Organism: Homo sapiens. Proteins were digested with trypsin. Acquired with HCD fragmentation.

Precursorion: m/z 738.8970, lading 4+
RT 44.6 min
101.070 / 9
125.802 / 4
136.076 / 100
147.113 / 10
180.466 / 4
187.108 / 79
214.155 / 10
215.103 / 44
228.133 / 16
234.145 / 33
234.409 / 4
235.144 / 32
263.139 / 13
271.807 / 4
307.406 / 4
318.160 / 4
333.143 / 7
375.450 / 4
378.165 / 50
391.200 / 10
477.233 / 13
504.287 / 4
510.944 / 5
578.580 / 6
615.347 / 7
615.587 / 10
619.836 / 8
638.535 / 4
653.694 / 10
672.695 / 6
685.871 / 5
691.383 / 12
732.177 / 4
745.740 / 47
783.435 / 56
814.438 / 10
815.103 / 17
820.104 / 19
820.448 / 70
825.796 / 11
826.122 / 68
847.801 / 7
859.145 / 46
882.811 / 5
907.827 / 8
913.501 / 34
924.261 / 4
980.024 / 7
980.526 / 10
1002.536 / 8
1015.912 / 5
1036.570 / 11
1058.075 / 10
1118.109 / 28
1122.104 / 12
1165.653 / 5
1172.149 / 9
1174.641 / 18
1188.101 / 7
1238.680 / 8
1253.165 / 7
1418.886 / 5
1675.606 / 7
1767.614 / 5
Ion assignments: 147.113 y1 | 234.145 y2 | 980.024 y18 2+ | 653.694 y18 3+ | 1036.570 y19 2+ | 691.383 y19 3+ | 1118.109 y20 2+ | 745.740 y20 3+ | 1174.641 y21 2+ | 783.435 y21 3+ | 1238.680 y22 2+ | 826.122 y22 3+ | 859.145 y23 3+ | 913.501 y24 3+ | 215.103 b2 | 378.165 b3 | 477.233 b4 | 1165.653 y21-H2O 2+ | 187.108 a2 | 228.133 int VQ | 235.144 int VY-CO | 263.139 int VY | 391.200 int YVQ | 101.070 imm(Q) | 136.076 imm(Y) | 980.526 y18 2+ M+1
Suggested sequence: DVYVQLYLQHLTARNRPPLPAGTN[+0.9840]SK, outside chance, 35%; alternatively DVYVQLYLQHLTARN[+0.9840]RPPLPAGTNSK, outside chance, 30%; alternatively DVYVQLYLQ[+0.9840]HLTARNRPPLPAGTNSK, outside chance, 25%
These differ only in where the modification sits.